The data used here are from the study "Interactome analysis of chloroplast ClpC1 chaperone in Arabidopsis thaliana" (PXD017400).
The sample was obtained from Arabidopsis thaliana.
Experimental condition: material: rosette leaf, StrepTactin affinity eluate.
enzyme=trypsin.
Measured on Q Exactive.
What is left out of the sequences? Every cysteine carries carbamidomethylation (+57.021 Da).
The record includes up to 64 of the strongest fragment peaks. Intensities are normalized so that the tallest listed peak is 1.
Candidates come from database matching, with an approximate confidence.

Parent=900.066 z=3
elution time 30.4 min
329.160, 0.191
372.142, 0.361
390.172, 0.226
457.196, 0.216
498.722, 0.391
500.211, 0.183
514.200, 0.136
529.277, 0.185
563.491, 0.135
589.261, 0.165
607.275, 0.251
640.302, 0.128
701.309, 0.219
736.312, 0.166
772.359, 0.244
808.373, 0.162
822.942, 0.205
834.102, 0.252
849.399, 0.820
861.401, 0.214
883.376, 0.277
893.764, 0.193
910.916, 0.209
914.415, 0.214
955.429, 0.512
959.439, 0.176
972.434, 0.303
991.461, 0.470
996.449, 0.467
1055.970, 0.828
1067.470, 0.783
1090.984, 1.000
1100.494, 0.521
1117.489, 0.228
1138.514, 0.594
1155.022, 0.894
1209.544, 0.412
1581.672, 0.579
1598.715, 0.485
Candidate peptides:
  SEKFDELM(ox)AAANEEKEAAEAQEQN: near certain, 99%
Modified residues: oxidation on M8 | Molecular formula: C110H172N30O47S | Explained intensity: 58% | Backbone bonds with an ion: 12 of 23 | Protein match: Alba DNA/RNA-binding protein (IRP5, Q9LP53) | Species: Arabidopsis thaliana | Residues the ladder does not order: S1-D5, N12-E14, K15-A17, A18-E19, E22-N24
Peak labels: 390.172 [ELM(ox) internal] | 498.722 [b8(2+)] | 500.211 [y4-18] | 589.261 [y5] | 607.275 [b5] | 736.312 [b6] | 849.399 [b7] | 910.916 [b16-18(2+)] | 955.429 [b17(2+)] | 996.449 [b8] | 1067.470 [b9] | 1090.984 [b20(2+)] | 1100.494 [y10-17] | 1138.514 [b10] | 1155.022 [b21(2+)] | 1209.544 [b11] | 1581.672 [b14]